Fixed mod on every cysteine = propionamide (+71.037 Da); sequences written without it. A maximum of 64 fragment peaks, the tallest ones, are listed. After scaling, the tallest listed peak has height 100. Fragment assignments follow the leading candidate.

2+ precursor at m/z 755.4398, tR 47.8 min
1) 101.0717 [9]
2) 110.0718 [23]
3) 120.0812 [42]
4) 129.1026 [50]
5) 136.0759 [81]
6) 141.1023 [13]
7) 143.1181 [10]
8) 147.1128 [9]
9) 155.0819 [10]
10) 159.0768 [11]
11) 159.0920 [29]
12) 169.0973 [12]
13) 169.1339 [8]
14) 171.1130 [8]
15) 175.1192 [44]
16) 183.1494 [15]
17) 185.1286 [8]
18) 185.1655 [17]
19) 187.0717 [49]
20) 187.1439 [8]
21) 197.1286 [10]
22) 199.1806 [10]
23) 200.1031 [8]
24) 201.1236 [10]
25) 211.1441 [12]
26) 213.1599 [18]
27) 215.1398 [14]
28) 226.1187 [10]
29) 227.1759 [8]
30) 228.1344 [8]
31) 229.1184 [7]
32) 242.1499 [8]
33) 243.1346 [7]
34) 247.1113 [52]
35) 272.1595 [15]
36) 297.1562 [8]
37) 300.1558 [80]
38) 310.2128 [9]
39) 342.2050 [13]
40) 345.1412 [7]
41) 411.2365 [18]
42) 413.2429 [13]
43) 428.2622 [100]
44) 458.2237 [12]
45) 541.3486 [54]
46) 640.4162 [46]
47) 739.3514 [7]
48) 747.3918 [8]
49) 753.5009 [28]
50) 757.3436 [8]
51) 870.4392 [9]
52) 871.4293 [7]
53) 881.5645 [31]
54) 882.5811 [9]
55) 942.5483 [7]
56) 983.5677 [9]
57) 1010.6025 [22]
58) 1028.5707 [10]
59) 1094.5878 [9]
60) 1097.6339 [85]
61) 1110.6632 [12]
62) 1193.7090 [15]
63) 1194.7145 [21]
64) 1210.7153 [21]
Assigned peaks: [(175.1192, "y1"), (428.2622, "y4"), (541.3486, "y5"), (640.4162, "y6"), (753.5009, "y7"), (881.5645, "y8"), (1010.6025, "y9"), (1097.6339, "y10"), (1210.7153, "y11"), (187.0717, "b2"), (300.1558, "b3"), (413.2429, "b4"), (411.2365, "y4-NH3"), (159.0768, "a2"), (272.1595, "a3"), (155.0819, "PG internal"), (183.1494, "LP-CO internal"), (185.1286, "AL internal"), (185.1655, "LV-CO internal"), (199.1806, "LL-CO internal"), (201.1236, "LS internal"), (211.1441, "LP internal"), (213.1599, "LV internal"), (227.1759, "LL internal"), (242.1499, "QL internal"), (310.2128, "VLP internal"), (345.1412, "SEQ internal"), (458.2237, "LSEQ internal"), (101.0717, "immonium Q")]
Peptide matches:
1. DALLSEQLVLPGVR, 99%
PTMs: none
Calculated mass: 1508.8562 Da
Precursor mass error: +5.8 ppm
Intensity explained: 58%
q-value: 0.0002
Observed mass: 1508.865 Da
Residues the ladder does not order: D1-A2, P11-V13

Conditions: Digestion: trypsin. The instrument was Q Exactive.